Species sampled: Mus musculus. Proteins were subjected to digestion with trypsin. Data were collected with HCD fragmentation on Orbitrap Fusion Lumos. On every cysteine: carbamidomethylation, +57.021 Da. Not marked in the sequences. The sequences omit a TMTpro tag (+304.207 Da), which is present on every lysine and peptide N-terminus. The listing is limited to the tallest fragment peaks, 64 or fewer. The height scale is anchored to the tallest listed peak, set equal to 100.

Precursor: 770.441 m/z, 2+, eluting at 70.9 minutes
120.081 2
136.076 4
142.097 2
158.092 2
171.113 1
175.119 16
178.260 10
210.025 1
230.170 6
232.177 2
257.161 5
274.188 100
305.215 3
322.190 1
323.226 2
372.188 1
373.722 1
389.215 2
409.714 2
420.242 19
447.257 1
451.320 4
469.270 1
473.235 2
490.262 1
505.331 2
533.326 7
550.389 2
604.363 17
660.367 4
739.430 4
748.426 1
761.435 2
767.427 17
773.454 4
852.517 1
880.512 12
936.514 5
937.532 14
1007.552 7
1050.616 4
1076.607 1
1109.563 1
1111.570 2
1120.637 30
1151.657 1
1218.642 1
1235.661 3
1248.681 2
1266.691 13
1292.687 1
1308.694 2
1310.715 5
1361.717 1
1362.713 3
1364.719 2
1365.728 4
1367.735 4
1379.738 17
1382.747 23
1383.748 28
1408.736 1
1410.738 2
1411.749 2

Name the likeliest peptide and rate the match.
#1 DIAYLGITDVR 0.99

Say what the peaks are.
imm Y	136.076
y1-NH3	158.092
internal-LG	171.113
y1	175.119
y2-NH3	257.161
y2	274.188
intact tag	305.215
y3-NH3	372.188
y3	389.215
b1	420.242
internal-YLGI	447.257
y4-NH3	473.235
y4	490.262
a2	505.331
b2	533.326
b3	604.363
y6	660.367
a4	739.430
parent-H2O++	761.435
b4	767.427
y7	773.454
a5	852.517
b5	880.512
y8	936.514
b6	937.532
y9	1007.552
b7	1050.616
y10	1120.637
b8	1151.657
b9-H2O	1248.681
b9	1266.691

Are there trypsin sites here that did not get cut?
Count: 0.